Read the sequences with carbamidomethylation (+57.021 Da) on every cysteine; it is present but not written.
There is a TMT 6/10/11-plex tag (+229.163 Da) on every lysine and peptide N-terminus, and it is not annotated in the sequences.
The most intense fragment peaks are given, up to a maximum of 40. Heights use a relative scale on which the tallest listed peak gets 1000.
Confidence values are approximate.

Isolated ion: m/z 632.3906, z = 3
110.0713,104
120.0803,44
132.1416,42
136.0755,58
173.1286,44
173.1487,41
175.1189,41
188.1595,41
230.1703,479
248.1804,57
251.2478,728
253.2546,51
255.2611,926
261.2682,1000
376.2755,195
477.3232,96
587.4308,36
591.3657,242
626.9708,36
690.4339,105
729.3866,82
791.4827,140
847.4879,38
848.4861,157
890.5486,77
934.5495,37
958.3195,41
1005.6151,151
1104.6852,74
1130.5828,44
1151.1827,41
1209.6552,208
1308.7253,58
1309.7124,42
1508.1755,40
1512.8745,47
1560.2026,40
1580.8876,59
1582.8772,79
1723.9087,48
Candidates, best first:
1. KVGFDVTVNTK: 99%
Modified residues: only the fixed ones
Formula: C78[13C]12H150N17[15N]3O23
Calculated monoisotopic mass: 1894.1496 Da
Bonds covered: 8 of 10
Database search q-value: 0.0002
Precursor neutral mass: 1894.150 Da
Matched peaks:
110.0713,104 <?>
120.0803,44 <imm F>
132.1416,42 <?>
136.0755,58 <?>
173.1286,44 <?>
173.1487,41 <?>
175.1189,41 <?>
188.1595,41 <?>
230.1703,479 <intact tag>
248.1804,57 <?>
251.2478,728 <?>
253.2546,51 <?>
255.2611,926 <?>
261.2682,1000 <?>
376.2755,195 <y1>
477.3232,96 <y2>
587.4308,36 <b1>
591.3657,242 <y3>
626.9708,36 <?>
690.4339,105 <y4>
729.3866,82 <?>
791.4827,140 <y5>
847.4879,38 <?>
848.4861,157 <?>
890.5486,77 <y6>
934.5495,37 <?>
958.3195,41 <?>
1005.6151,151 <b5>
1104.6852,74 <b6>
1130.5828,44 <?>
1151.1827,41 <?>
1209.6552,208 <y9>
1308.7253,58 <y10>
1309.7124,42 <?>
1508.1755,40 <?>
1512.8745,47 <?>
1560.2026,40 <?>
1580.8876,59 <?>
1582.8772,79 <?>
1723.9087,48 <?>

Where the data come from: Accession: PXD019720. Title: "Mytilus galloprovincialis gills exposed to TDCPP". Species: Mytilus galloprovincialis. Experimental condition: run type: fraction series; material: gills; mixed conditions: control, solvent control (acetone) and TDCPP 10 µg/L at 7 and 28 days; extract: high pH reversed-phase peptide fraction; fraction: fraction 7. Cleaved with trypsin. Instrument | LTQ Orbitrap Elite.